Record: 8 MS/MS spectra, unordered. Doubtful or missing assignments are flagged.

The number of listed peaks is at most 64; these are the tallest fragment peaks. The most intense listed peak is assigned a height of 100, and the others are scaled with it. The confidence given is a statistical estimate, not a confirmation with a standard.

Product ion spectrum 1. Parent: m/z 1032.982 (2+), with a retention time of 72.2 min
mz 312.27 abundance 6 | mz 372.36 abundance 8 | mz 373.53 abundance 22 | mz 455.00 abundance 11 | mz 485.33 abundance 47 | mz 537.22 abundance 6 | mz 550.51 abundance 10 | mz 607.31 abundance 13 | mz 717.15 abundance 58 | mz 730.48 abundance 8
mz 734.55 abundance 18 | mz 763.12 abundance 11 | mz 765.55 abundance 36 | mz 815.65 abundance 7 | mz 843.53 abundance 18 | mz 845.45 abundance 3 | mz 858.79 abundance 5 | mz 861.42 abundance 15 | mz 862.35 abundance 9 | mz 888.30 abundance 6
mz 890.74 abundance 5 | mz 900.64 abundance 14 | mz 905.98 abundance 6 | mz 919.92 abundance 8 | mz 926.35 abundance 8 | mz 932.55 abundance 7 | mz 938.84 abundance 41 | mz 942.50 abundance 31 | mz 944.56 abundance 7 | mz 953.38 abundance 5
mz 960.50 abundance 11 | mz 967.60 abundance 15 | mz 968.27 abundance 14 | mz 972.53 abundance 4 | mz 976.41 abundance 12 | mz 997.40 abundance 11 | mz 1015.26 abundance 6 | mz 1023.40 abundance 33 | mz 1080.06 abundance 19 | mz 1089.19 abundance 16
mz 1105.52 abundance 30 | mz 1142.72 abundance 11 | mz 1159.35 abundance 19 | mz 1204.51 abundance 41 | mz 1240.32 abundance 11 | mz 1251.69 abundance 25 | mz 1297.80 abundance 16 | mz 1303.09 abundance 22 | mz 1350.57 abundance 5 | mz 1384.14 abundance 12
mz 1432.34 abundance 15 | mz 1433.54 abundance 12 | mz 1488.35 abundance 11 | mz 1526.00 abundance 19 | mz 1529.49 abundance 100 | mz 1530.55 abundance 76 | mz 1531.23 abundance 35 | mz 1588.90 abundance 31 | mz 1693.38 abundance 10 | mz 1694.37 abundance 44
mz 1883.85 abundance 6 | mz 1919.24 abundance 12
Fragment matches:
1529.49 → y13
1530.55 → y13 isotope
717.15 → y12++
485.33 → y4
1204.51 → y10
765.55 → y13++
942.50 → b8-H2O or y16-H2O++
1105.52 → y9
1089.19 → b9
1432.34 → y12
861.42 → b7
976.41 → y8
960.50 → b8
862.35 → b7 isotope
372.36 → y3
932.55 → a8
1883.85 → y16-H2O
858.79 → y14++
845.45 → y7
Likeliest peptide: YEGWPEVVEMEGC[+71.0371]IPQK
Posterior probability: 90%

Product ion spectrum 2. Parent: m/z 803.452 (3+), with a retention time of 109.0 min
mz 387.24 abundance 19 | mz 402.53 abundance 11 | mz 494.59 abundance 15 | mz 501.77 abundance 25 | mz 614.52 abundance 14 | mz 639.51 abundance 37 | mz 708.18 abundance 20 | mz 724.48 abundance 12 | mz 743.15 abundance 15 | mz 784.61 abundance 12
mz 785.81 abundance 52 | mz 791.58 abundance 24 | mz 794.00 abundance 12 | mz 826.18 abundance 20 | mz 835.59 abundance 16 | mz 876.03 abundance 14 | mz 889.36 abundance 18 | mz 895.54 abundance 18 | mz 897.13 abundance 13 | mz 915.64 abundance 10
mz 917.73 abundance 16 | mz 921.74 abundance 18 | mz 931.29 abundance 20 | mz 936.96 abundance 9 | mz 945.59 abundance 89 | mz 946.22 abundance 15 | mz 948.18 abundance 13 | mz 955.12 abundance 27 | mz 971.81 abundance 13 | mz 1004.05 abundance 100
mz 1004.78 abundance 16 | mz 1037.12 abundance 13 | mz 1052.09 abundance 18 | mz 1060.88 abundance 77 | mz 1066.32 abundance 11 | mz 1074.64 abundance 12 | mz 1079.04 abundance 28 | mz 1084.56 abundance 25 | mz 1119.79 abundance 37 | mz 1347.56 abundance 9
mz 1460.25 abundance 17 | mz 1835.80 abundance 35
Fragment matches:
1004.05 → b19++
945.59 → y9
501.77 → y10++
708.18 → y13++
895.54 → a9
Likeliest peptide: SQLSPLEAPALLWGLLM(ox)AVGAVR
Posterior probability: 90%
Backbone bonds with an ion: 4 of 22

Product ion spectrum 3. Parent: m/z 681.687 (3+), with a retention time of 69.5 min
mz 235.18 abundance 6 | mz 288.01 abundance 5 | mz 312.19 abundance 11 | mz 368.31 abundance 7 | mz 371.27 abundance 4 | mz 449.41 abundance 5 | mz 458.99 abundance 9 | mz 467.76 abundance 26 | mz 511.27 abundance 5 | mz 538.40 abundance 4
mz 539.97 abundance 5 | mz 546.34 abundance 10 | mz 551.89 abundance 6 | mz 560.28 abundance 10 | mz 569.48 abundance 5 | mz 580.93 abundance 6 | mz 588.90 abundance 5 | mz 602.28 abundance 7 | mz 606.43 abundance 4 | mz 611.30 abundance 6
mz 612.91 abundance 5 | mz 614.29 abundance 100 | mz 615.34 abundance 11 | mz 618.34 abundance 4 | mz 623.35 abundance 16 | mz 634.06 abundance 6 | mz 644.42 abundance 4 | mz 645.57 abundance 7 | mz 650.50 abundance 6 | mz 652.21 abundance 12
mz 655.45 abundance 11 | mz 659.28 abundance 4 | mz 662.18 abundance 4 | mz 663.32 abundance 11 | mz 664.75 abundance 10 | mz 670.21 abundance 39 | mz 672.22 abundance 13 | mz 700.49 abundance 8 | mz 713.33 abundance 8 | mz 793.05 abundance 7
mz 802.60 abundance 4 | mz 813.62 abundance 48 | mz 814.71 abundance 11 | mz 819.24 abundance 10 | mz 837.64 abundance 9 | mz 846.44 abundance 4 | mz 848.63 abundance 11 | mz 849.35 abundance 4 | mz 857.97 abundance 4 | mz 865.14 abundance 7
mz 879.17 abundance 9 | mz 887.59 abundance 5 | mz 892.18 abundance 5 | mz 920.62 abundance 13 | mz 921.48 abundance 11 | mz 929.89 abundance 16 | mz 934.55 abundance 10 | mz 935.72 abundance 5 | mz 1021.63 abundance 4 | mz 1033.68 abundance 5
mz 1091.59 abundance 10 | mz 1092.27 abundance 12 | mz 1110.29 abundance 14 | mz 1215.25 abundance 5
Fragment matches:
614.29 → y16-H2O+++
813.62 → y14++
467.76 → y8++
929.89 → y16++
920.62 → y16-H2O++
652.21 → b12++ or y17-H2O+++
312.19 → y2
546.34 → b10-H2O++
1091.59 → b10-H2O
934.55 → y8
879.17 → y15++
837.64 → y7
602.28 → b6-NH3
580.93 → y10++
935.72 → y8 isotope
Likeliest peptide: ANTMSNYTLLPPSLLDHR
Posterior probability: 99%
Backbone bonds with an ion: 7 of 17

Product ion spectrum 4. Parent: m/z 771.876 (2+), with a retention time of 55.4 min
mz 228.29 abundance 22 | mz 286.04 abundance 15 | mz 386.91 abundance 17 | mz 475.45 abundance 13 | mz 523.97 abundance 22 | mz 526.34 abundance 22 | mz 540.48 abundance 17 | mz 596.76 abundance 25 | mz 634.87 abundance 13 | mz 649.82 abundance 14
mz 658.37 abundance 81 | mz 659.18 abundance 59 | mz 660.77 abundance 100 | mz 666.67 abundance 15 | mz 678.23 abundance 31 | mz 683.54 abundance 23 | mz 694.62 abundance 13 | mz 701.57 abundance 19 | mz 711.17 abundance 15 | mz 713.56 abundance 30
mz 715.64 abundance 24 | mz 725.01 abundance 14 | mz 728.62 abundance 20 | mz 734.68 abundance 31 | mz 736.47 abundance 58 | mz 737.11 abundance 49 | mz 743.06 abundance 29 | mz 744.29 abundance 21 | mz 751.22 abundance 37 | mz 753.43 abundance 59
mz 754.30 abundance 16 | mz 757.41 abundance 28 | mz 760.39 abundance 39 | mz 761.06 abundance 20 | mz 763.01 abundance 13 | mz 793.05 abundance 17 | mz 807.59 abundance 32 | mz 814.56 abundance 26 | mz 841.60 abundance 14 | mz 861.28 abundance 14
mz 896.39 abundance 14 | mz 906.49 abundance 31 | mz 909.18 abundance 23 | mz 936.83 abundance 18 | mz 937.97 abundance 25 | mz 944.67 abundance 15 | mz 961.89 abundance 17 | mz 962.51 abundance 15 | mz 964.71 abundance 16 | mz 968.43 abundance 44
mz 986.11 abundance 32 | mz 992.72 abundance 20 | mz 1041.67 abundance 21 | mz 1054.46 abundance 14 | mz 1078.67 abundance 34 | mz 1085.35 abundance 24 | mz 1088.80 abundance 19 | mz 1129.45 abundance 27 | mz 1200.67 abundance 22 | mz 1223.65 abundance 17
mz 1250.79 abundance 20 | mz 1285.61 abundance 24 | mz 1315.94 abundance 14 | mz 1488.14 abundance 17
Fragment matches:
736.47 → y7 or b6
807.59 → y8 or b7
906.49 → y9
992.72 → b9
763.01 → parent-H2O++
Likeliest peptide: VLNFYVANADDSSK
Posterior probability: 90%
Backbone bonds with an ion: 2 of 13

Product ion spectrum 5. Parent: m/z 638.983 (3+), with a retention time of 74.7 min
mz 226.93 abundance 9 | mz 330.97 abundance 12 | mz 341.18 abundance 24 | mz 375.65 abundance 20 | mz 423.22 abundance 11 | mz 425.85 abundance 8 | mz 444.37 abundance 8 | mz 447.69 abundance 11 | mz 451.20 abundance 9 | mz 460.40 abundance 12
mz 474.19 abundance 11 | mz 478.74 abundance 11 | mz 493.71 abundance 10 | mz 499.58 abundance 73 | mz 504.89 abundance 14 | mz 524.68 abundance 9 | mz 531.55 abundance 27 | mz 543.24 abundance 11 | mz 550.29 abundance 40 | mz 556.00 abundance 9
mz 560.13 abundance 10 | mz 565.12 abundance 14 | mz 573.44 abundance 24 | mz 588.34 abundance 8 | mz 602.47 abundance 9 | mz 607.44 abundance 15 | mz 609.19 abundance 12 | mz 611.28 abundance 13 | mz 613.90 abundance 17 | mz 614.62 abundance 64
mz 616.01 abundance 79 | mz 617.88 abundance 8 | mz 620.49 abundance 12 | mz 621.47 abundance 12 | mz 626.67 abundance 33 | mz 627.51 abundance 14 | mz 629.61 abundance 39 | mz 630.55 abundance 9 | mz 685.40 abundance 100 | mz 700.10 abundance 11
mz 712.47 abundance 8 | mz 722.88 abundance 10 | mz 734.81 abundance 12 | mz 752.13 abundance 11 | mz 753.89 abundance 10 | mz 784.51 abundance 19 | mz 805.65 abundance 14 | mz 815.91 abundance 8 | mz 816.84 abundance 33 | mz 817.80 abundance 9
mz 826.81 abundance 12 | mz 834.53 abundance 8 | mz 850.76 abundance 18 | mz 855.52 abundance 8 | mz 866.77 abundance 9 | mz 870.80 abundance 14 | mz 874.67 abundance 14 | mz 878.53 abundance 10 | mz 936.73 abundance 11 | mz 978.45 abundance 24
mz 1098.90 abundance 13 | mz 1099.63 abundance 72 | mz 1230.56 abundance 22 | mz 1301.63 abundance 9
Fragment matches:
685.40 → y7
616.01 → b10++
499.58 → y5
1099.63 → b9
614.62 → y6
550.29 → b9++
1230.56 → b10
784.51 → b6
700.10 → b12-H2O++
493.71 → b8++
1301.63 → b11
Likeliest peptide: ILQQDWSDLMADPAGVR
Posterior probability: 90%
Backbone bonds with an ion: 6 of 16

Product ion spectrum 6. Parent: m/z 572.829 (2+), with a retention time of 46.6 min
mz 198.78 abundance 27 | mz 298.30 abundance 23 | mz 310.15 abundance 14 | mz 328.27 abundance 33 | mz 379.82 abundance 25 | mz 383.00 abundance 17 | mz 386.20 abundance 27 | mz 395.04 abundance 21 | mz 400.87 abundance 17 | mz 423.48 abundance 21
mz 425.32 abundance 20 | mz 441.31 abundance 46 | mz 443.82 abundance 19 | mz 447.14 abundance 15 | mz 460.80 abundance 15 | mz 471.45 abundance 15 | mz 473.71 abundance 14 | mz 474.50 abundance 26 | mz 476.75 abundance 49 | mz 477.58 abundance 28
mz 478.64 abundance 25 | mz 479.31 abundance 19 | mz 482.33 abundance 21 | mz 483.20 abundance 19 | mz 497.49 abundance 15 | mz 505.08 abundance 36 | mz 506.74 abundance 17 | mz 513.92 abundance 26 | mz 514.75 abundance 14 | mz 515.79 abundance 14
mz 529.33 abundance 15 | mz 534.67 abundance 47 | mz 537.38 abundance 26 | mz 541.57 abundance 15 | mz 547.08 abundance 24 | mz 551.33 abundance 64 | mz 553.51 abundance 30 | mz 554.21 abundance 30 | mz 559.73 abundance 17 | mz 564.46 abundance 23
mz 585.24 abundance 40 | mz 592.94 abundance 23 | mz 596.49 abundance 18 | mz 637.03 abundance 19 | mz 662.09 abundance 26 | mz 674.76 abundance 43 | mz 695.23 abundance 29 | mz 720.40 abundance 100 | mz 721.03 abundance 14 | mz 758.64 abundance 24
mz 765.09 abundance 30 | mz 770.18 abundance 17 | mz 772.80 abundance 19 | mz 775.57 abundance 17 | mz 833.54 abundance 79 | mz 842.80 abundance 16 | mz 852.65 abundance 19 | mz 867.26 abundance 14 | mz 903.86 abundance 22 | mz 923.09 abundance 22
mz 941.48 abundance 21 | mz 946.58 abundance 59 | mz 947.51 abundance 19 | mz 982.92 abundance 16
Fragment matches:
720.40 → y7
833.54 → y8
946.58 → y9
534.67 → y5
941.48 → b9
482.33 → b5
425.32 → b4
947.51 → y9 isotope
Likeliest peptide: VVLLGEGC[+71.0371]VGK
Posterior probability: 90%

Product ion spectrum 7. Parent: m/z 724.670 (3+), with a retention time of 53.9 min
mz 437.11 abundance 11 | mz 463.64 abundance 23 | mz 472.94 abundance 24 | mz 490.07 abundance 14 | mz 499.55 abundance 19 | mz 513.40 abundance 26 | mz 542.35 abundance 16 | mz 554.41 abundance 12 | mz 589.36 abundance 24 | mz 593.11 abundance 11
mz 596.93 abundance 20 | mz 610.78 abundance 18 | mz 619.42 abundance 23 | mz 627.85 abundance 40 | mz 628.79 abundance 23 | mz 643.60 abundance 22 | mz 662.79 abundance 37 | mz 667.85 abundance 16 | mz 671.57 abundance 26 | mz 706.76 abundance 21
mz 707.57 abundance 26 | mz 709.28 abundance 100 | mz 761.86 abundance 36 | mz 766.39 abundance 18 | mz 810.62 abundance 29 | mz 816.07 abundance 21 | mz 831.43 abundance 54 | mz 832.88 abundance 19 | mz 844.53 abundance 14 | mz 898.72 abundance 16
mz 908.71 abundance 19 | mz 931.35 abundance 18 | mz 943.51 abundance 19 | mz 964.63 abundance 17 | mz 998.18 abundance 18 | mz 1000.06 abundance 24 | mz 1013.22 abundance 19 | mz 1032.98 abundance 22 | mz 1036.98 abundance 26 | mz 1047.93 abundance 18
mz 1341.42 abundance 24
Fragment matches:
831.43 → y7
627.85 → b11++
761.86 → y13++
671.57 → b12++
1341.42 → b12
499.55 → b9++
554.41 → b10-H2O++
Likeliest peptide: QSSM(ox)TVM(ox)EAQESPLFNNVK
Posterior probability: 60%

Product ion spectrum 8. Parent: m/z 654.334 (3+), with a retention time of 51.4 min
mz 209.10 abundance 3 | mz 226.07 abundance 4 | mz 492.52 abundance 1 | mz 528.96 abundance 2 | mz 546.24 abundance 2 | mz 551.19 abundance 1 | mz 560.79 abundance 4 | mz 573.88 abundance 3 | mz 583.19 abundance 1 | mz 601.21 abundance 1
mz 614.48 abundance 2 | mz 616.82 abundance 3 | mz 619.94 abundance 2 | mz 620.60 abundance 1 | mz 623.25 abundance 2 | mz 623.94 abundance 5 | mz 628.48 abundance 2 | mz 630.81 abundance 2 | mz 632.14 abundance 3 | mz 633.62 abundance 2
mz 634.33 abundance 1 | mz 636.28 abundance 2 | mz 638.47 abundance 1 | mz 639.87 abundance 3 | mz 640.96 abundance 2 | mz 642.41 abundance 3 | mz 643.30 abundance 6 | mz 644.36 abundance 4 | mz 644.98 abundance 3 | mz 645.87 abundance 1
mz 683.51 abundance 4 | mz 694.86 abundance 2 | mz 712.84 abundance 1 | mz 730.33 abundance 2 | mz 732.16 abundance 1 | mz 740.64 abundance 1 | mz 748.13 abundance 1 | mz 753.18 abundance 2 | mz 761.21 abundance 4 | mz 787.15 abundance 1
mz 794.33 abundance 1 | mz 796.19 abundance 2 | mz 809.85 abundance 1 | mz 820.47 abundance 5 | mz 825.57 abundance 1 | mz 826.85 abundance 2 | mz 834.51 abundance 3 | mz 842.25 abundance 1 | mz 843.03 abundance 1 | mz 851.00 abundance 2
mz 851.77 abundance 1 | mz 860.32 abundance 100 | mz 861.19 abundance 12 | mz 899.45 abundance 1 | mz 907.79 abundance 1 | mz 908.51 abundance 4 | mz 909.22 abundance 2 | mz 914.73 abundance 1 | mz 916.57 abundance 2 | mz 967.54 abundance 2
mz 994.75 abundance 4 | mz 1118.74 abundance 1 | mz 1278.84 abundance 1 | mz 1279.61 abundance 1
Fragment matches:
860.32 → y16++
820.47 → y7
761.21 → b15++
994.75 → y9
683.51 → y6
642.41 → a6
834.51 → b16++
639.87 → b12++
573.88 → y16+++
967.54 → b9
Likeliest peptide: NKPQSDALLSSHGNAFFK
Posterior probability: 90%
Backbone bonds with an ion: 6 of 17

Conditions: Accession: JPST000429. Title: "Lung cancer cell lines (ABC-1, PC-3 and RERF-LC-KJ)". Organism: Homo sapiens. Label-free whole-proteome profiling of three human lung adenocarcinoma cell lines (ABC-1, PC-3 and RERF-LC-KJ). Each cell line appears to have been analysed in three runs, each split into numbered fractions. Enzymatic digestion was performed using trypsin. Instrument and fragmentation method: LTQ Orbitrap, CID. Fragment m/z values are accurate only to about 0.5.